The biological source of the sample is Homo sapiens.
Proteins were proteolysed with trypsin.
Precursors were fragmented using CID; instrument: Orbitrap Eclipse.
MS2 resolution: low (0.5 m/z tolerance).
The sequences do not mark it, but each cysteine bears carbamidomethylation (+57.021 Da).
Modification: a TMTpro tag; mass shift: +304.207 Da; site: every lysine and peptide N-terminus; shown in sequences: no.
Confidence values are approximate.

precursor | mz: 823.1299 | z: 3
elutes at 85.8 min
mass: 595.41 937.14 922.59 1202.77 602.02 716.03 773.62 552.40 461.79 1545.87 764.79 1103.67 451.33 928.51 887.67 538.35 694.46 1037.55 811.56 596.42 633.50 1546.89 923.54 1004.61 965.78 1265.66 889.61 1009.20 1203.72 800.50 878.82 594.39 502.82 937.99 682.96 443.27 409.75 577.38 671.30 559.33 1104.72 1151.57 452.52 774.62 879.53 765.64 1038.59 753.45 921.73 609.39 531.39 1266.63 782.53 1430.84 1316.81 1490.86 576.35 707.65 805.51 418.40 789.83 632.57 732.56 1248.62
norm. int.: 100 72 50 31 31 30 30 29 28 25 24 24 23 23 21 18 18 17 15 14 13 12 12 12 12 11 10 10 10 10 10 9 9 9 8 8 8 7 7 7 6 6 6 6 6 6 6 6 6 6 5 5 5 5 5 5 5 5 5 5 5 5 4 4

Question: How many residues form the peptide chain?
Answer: Peptide length = 18 residues.

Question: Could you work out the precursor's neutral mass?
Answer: Computed: 2466.368 Da. Method: (m/z − 1.00728) × 3.

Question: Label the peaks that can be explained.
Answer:
| m/z | ion |
|---|---|
| 451.33 | y1 |
| 538.35 | y2 |
| 595.41 | y3 |
| 694.46 | y4 |
| 922.59 | y6 |
| 461.79 | y6(2+) |
| 1037.55 | y7 |
| 1151.57 | y8 |
| 576.35 | y8(2+) |
| 1265.66 | y9 |
| 633.50 | y9(2+) |
| 682.96 | y10(2+) |
| 732.56 | y11(2+) |
| 789.83 | y12(2+) |
| 418.40 | b1 |
| 531.39 | b2 |
| 632.57 | b3 |
| 889.61 | b6 |
| 1004.61 | b7 |
| 502.82 | b7(2+) |
| 1103.67 | b8 |
| 552.40 | b8(2+) |
| 1202.77 | b9 |
| 602.02 | b9(2+) |
| 1316.81 | b10 |
| 1430.84 | b11 |
| 716.03 | b11(2+) |
| 1545.87 | b12 |
| 773.62 | b12(2+) |
| 887.67 | b14(2+) |
| 937.14 | b15(2+) |
| 965.78 | b16(2+) |
| 1009.20 | b17(2+) |
| 577.38 | y3-18 |
| 1248.62 | y9-17 |
| 800.50 | b5-18 |
| 452.52 | y1 isotope |
| 596.42 | y3 isotope |
| 923.54 | y6 isotope |
| 1038.59 | y7 isotope |
| 1104.72 | b8 isotope |
| 1203.72 | b9 isotope |
| 1266.63 | y9 isotope |
| 1546.89 | b12 isotope |

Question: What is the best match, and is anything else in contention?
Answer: LITSVADVVNNDPMVGSK
Confidence: 0.99